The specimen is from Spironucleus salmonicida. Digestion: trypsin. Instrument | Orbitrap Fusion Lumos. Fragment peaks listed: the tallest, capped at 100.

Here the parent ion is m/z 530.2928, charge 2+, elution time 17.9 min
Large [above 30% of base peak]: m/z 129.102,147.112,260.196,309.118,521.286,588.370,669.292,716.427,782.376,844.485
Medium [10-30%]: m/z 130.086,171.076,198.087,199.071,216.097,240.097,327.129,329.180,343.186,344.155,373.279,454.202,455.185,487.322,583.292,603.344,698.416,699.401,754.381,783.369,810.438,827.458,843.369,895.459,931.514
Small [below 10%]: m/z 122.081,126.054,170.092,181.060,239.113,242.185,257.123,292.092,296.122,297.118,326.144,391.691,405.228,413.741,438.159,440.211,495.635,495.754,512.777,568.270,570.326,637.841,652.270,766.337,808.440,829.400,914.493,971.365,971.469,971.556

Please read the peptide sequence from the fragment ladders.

For the precursor at m/z 530.2928 in charge state 2+, the neutral mass is 1058.571 Da.

y ions, from the C-terminus, starting at water plus a proton (19.018):
y1 147.112: +128.094 = K
y2 260.196: +113.084 = L/I
y3 373.279: +113.083 = L/I
y4 487.322: +114.043 = N
y5 588.370: +101.048 = T
y6 716.427: +128.057 = Q
y7 844.485: +128.058 = Q
y8 931.514: +87.029 = S
From the final y ion to the full peptide (MH+): 128.06 = Q

b ladder (N-terminus first), start = proton (1.007):
b2 216.097: +215.090 = a mass that would fit N + T, or Q + S
b3 344.155: +128.058 = Q

Matched peptide: QSQQTNLLK. Calculated mass: 1058.572 Da. The ladders do not distinguish L from I.

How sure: secure
Fragment annotation: 129.102 (y1-H2O) | 130.086 (y1-NH3) | 147.112 (y1) | 198.087 (b2-H2O) | 199.071 (b2-NH3) | 216.097 (b2) | 242.185 (y2-H2O) | 257.123 (int QQ) | 260.196 (y2) | 326.144 (b3-H2O) | 327.129 (b3-NH3) | 329.180 (int TNL) | 344.155 (b3) | 373.279 (y3) | 413.741 (y7-H2O 2+) | 454.202 (b4-H2O) | 455.185 (b4-NH3) | 487.322 (y4) | 521.286 (parent-H2O 2+) | 588.370 (y5) | 669.292 (b6-H2O) | 698.416 (y6-H2O) | 699.401 (y6-NH3) | 716.427 (y6) | 782.376 (b7-H2O) | 827.458 (y7-NH3) | 844.485 (y7) | 895.459 (b8-H2O) | 914.493 (y8-NH3) | 931.514 (y8)